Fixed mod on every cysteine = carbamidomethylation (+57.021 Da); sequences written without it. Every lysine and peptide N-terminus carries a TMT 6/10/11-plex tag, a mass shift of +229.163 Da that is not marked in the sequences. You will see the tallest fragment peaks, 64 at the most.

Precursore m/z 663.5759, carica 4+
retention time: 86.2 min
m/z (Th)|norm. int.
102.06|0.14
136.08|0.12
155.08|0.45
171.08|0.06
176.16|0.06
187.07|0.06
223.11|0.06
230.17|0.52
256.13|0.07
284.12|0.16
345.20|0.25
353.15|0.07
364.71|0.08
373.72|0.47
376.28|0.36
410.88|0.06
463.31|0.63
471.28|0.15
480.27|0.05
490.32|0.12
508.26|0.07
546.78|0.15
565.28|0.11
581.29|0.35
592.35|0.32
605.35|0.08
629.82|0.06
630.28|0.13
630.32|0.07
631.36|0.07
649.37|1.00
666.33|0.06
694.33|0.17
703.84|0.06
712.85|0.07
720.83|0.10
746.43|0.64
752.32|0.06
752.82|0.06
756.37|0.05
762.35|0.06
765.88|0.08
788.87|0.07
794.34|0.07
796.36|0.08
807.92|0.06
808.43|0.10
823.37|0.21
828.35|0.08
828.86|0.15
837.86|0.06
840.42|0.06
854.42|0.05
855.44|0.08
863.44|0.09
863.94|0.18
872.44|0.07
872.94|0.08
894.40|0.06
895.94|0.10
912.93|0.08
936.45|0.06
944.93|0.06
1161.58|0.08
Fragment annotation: 376.28 is y1+, 463.31 is y2+, 592.35 is y3+, 649.37 is y4+, 746.43 is y5+, 373.72 is y5++, 345.20 is b1+, 508.26 is b2+, 565.28 is b3+, 694.33 is b4+, 823.37 is b5+, 936.45 is b6+, 546.78 is b7++, 630.28 is b8++, 752.32 is b10++, 631.36 is y4-H2O+, 364.71 is y5-H2O++, 1161.58 is b8-H3PO4+, 581.29 is b8-H3PO4++, 629.82 is b9-H3PO4++, 794.34 is b11-NH3++, 837.86 is b12-NH3++, 480.27 is a2+, 666.33 is a4+, 155.08 is PG internal, 187.07 is GE internal, 256.13 is TPG internal, 284.12 is PGE internal, 102.06 is imm. E, 136.08 is imm. Y, 230.17 is cleaved tag, 630.32 is b9-H3PO4++ 13C, 752.82 is b10++ 13C
Suggested sequence: DYGEELRS[Phospho]PM[Oxidation]TSLTPGESK (0.99)
Modified residues: phosphorylation on S8 and oxidation on M10 | Calculated monoisotopic mass: 2650.2603 Da | Share of listed intensity explained: 74% | Source protein: Synaptotagmin-11 (Syt11, Q9R0N3) | Position in protein: 126-144 | Species: Mus musculus | Neutral mass: 2650.274 Da | Residues the ladder does not order: P9-M10, T11-T14

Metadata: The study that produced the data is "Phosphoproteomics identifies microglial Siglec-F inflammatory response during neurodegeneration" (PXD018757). Sample species: Mus musculus. Sample conditions: method: TMT labelled, phosphopeptide enrichment, LC-MS/MS. Proteins were proteolysed with trypsin. Which fragmentation method? HCD.